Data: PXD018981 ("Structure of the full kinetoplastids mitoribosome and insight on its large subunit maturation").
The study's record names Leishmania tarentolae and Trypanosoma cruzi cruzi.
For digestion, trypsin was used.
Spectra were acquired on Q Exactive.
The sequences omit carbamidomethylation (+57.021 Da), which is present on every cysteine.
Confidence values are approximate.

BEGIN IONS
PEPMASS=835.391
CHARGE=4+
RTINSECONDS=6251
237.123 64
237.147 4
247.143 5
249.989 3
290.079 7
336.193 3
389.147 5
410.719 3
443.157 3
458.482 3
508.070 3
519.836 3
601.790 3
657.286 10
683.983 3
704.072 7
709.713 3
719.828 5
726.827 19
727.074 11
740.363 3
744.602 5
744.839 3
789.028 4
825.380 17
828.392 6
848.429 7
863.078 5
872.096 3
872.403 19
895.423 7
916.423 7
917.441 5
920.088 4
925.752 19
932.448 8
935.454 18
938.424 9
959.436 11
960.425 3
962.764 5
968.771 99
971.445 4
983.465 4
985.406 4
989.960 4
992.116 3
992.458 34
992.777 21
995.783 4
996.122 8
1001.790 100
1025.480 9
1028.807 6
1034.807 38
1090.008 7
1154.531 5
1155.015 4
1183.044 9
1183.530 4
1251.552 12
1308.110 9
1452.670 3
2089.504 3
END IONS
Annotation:
237.123 y2 +FA
336.193 y3 +V
848.429 b8
935.454 b9 +S
828.392 b16++
932.448 b18++ +AH
989.960 b19++ +D
1025.480 b20++ +A
683.983 b20+++
1090.008 b21++ +E
1154.531 b22++ +E
1183.044 b23++ +G
789.028 b23+++
1251.552 b24++ +H
1308.110 b25++ +I
872.403 b25+++
925.752 b26+++ +C
1452.670 b27++ +E
968.771 b27+++
1001.790 b28+++ +V
1034.807 b29+++ +V
917.441 b9-H2O
601.790 b12-H2O++
247.143 VF internal
290.079 CE internal
389.147 CEV internal
Putative peptide: YAGREISASPSTGYKSAHDAEEGHICEVVFA
Confidence: 0.99
Chemical formula: C144H216N40O50S | Calculated mass: 3337.5310 Da | Share of listed intensity explained: 65% | Residues whose order the peaks leave open: Y1-A8, P10-S16, A17-H18, F30-A31